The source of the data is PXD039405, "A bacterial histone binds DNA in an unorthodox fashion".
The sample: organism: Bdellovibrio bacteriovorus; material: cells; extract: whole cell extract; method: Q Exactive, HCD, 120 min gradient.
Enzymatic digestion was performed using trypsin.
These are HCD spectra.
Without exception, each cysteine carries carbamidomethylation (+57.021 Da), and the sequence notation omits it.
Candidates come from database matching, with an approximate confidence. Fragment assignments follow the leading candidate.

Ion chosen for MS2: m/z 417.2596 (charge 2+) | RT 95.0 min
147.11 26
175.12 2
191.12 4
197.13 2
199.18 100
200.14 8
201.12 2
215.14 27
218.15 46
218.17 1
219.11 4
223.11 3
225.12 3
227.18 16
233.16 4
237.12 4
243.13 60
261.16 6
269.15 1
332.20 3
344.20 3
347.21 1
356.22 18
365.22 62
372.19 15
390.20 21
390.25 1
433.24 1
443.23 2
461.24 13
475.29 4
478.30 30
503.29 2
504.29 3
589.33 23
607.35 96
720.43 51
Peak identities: 147.11 is y1 +K, 218.15 is y2 +A, 365.22 is y3 +F, 478.30 is y4 +I, 607.35 is y5 +E, 720.43 is y6 +I, 227.18 is b2 +II, 356.22 is b3 +E, 200.14 is y2-H2O, 201.12 is y2-NH3, 347.21 is y3-H2O, 589.33 is y5-H2O, 199.18 is a2, 191.12 is internal FA-CO, 215.14 is internal IE-CO, 219.11 is internal FA, 225.12 is internal IE-H2O, 233.16 is internal IF-CO, 243.13 is internal IE, 261.16 is internal IF, 332.20 is internal IFA, 372.19 is internal EIF-H2O, 390.20 is internal EIF, 461.24 is internal EIFA, 503.29 is internal IEIF
Rank 1: IIEIFAK, 0.99
Modified residues: none; Molecular formula: C41H68N8O10; Theoretical neutral mass: 832.5058 Da; Error: -1.4 ppm; Bond coverage: 6 of 6; Residues whose order the peaks leave open: none